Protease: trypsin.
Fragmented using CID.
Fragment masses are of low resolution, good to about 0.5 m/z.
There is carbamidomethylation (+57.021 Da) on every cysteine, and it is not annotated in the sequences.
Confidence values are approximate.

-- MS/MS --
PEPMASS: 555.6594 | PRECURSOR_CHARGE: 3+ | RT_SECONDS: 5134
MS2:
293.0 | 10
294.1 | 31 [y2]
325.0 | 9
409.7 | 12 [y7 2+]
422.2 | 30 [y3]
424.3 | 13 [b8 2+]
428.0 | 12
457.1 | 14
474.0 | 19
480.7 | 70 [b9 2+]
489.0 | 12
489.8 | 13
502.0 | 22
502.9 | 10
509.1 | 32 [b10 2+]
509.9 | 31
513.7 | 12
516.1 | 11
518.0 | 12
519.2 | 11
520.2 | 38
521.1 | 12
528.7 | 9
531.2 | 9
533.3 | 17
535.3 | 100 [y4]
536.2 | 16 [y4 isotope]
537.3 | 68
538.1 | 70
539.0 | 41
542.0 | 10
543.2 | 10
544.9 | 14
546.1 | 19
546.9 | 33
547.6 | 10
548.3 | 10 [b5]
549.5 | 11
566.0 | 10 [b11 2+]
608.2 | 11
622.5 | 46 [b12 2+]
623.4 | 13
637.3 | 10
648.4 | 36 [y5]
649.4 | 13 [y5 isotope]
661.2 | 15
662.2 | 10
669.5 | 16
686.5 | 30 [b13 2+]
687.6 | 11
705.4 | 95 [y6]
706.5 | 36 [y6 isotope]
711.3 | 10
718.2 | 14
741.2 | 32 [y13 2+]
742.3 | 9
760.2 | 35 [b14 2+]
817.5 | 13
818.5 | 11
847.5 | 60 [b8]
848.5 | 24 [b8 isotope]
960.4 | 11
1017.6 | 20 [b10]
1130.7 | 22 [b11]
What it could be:
1) LAVTYLGELGLLQFK - near certain
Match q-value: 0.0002
Precursor neutral mass: 1663.956 Da